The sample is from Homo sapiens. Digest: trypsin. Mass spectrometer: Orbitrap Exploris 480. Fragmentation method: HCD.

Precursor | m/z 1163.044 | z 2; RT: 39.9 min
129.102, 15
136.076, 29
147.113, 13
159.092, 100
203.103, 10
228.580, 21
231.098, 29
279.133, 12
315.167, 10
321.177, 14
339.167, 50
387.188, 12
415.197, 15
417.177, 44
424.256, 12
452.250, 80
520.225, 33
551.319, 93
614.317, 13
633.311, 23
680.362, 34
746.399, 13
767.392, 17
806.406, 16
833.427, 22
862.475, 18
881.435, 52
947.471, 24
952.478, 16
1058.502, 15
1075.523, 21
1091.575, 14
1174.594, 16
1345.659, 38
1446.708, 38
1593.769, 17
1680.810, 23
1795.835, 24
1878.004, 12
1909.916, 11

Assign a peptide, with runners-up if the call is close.
TEWLDSFTGNVQNSLLDEEK (99%)

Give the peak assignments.
m/z 129.102: y1-H2O
m/z 147.113: y1
m/z 159.092: Imm-W
m/z 203.103: a2
m/z 231.098: b2
m/z 315.167: internal NSL
m/z 387.188: y3-H2O
m/z 415.197: internal WLD
m/z 417.177: b3
m/z 520.225: y4
m/z 633.311: y5
m/z 746.399: y6
m/z 833.427: y7
m/z 947.471: y8
m/z 1058.502: y9-NH3
m/z 1075.523: y9
m/z 1174.594: y10
m/z 1345.659: y12
m/z 1446.708: y13
m/z 1593.769: y14
m/z 1680.810: y15
m/z 1795.835: y16